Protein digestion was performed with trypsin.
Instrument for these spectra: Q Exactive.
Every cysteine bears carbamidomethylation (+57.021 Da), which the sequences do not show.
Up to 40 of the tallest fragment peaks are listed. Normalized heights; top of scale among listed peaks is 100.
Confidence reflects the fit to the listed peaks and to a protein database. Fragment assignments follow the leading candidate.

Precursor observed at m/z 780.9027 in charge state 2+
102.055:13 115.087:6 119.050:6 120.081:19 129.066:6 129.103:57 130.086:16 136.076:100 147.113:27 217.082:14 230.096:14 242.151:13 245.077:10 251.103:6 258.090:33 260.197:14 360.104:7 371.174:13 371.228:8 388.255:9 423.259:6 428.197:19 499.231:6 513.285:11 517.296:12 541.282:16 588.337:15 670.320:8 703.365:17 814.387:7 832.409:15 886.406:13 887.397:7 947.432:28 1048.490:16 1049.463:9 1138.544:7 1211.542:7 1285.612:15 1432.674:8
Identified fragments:
147.11	y1 +K
260.20	y2 +L
423.26	y3 +Y
541.28	y9^2
1285.61	y11 +GF
1432.67	y12 +F
1138.54	b10
129.10	y1-18
130.09	y1-17
102.06	imm(E)
120.08	imm(F)
136.08	imm(Y)
Call: KFGFIDEATEYLK
Conf.: confident, 99%
Mods: none | Chemical formula: C74H109N15O22 | Calculated mass: 1559.7872 Da | Explained intensity: 47% | Bond coverage: 6 of 12 | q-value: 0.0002 | Protein match: Iron-containing alcohol dehydrogenase (TPE_0336, S5ZJU8) | Location: 41-53 | Order not shown by the fragments: G3-F4, I5-E10
Another precursor seems to contribute: AGIPCLGIETDYTDEDAEQLK [z=3] - b2 129.07, b3 242.15, y3 388.26, b5 499.23, y4 517.30, y5 588.34, y6 703.37, y7 832.41, y8 947.43, y10 1211.54